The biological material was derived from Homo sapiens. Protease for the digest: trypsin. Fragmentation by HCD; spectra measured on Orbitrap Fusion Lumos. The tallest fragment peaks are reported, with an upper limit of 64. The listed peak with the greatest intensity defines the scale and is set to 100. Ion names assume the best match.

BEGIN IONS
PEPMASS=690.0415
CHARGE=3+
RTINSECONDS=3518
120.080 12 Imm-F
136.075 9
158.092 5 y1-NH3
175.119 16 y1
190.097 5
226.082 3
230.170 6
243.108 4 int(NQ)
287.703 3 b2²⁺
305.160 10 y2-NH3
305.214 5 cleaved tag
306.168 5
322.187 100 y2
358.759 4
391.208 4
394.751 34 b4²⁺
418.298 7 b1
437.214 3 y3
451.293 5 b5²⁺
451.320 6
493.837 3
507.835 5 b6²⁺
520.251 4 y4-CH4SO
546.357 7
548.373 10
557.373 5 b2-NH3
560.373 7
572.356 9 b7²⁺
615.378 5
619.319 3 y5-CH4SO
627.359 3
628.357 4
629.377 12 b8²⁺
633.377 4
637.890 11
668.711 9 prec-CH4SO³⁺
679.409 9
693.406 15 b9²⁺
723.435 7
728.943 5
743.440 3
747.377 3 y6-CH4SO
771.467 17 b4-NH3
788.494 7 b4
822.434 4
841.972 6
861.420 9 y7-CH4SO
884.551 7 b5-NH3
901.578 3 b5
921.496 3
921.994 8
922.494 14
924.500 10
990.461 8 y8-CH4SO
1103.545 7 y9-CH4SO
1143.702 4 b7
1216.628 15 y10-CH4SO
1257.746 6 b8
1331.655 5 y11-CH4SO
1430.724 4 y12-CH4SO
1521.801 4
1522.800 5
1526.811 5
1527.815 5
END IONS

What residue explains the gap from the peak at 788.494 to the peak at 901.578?
The observed gap, 113.084, agrees with the residue mass of leucine or isoleucine (L/I), 113.084.

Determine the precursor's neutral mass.
Subtract 1.00728 from the m/z and multiply the result by 3: 2067.103 Da.

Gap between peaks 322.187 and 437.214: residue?
The two peaks differ by 115.027; this matches aspartate (D), residue mass 115.027.

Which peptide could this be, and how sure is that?
[TMTpro]-IRVDIIENQVM[Oxidation]DFR [99%]

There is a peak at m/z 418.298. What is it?
m/z 418.298 represents b1, namely the first residue (I), charge 1+.